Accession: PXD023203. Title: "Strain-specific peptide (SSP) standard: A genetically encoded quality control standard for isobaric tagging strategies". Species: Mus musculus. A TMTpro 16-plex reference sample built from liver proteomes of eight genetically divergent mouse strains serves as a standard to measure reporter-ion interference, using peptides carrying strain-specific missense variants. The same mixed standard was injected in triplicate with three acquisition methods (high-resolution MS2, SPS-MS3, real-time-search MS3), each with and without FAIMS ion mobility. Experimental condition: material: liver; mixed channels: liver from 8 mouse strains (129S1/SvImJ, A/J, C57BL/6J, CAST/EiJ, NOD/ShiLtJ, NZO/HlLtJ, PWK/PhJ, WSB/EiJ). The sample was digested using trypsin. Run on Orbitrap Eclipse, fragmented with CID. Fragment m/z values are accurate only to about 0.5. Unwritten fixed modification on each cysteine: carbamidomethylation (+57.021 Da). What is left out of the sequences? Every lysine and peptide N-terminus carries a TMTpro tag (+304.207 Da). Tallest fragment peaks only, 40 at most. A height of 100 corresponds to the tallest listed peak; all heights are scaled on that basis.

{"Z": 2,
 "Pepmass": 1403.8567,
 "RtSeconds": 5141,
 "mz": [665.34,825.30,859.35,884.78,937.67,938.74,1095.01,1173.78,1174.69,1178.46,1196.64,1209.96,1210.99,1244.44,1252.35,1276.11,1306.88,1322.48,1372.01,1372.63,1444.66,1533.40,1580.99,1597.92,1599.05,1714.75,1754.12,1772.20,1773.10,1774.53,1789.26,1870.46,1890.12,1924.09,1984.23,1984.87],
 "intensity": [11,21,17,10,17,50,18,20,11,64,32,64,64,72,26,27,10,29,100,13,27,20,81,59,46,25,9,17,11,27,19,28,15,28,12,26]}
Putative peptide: KFPLDPLITHVLPFEK - 0.99
Mods: only the fixed ones; Formula: C117[13C]21H219N23[15N]6O31; Theoretical neutral mass: 2805.6978 Da; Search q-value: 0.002; Protein: Alcohol dehydrogenase 1 (Adh1, P00329); Measured neutral mass: 2805.699 Da; Order not fixed by the main ion series: K1-F2, P3-L4, H10-V11, L12-K16
Annotated peaks: y5 = 937.67; y7 = 1173.78; y11 = 1597.92; b2 = 884.78; b4 = 1095.01; b5 = 1209.96; b6 = 1306.88; b8 = 1533.40; b11 = 1870.46; b10-NH3 = 1754.12; y7 13C = 1174.69; y11 13C = 1599.05